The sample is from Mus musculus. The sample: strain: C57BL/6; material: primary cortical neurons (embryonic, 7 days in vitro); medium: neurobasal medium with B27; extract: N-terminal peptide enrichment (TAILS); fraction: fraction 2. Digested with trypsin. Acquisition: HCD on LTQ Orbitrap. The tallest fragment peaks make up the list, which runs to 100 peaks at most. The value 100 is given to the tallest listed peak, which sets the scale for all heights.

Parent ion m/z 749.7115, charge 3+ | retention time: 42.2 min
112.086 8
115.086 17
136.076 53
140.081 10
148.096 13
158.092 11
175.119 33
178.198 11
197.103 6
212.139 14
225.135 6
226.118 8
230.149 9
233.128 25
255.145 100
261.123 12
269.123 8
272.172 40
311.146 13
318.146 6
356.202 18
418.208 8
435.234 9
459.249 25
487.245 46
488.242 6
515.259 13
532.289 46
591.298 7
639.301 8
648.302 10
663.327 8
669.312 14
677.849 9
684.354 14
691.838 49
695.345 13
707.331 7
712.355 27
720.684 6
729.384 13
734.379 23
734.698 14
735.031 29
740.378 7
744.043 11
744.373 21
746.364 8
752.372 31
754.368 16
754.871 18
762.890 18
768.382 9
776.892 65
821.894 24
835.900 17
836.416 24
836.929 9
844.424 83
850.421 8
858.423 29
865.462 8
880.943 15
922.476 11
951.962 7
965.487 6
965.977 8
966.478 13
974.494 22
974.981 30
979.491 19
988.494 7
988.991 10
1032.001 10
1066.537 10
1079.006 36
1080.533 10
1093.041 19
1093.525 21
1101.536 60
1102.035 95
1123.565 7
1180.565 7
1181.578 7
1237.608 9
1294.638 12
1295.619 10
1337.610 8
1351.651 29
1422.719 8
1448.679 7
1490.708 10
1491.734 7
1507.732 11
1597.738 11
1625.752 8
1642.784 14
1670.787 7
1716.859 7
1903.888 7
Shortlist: none found
Neutral mass: 2246.113 Da